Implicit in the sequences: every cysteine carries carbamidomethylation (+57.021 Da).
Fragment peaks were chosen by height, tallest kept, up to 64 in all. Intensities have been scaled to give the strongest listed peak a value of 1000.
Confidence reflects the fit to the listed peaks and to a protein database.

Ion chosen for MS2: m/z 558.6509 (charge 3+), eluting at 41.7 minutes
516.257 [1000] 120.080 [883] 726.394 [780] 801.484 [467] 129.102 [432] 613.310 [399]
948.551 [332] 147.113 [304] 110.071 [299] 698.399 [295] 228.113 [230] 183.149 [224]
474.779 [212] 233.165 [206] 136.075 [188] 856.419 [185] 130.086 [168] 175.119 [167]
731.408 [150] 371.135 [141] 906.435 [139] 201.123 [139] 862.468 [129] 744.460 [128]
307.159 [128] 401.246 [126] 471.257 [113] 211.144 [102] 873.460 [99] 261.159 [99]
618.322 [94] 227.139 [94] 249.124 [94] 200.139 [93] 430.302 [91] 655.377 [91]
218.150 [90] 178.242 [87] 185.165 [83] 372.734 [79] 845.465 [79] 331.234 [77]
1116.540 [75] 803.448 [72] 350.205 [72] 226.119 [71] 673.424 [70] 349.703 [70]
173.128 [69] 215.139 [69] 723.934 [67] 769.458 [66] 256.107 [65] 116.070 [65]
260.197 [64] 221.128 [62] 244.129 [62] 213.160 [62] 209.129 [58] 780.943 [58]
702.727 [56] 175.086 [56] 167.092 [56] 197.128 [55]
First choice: (+26.02)-RFGEPIFGADKVLAK
Confidence: probable, 85%
Other contenders: something else - outside chance, 15%
Mods: an acetaldehyde adduct on the N-terminus; Monoisotopic mass: 1672.9301 Da; Intensity explained: 69%; Source protein: Small ribosomal subunit protein uS4 (rpsD, A0A0H5BM77); Location: 14-28; Observed mass: 1672.931 Da; Order taken from the database: R1-E4
Marked peaks: 120.080 -> imm(F), 129.102 -> y1-18, 130.086 -> y1-17, 147.113 -> y1, 183.149 -> int. PI-28, 185.165 -> int. VL-28, 200.139 -> y2-18, 201.123 -> y2-17, 211.144 -> int. PI, 213.160 -> int. VL, 218.150 -> y2, 233.165 -> int. IF-28, 244.129 -> int. DK, 261.159 -> int. IF, 307.159 -> b5^2+, 331.234 -> y3, 372.734 -> y7^2+, 401.246 -> y8^2+, 430.302 -> y4, 474.779 -> y9^2+, 516.257 -> b4, 613.310 -> b5, 673.424 -> y6, 698.399 -> a6, 726.394 -> b6, 744.460 -> y7, 801.484 -> y8, 845.465 -> a7, 873.460 -> b7, 948.551 -> y9, 1116.540 -> b10

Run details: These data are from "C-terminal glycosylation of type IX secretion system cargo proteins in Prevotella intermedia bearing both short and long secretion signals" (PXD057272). Species of origin: Prevotella intermedia ATCC 25611 = DSM 20706. Experimental condition: strain: ATCC 25611; medium: brain-heart infusion and tryptic soy broth with hemin, vitamin K and cysteine; time: 24 h growth. Proteins were subjected to digestion with trypsin. The mass spectrometer used for acquisition was Orbitrap Fusion Lumos.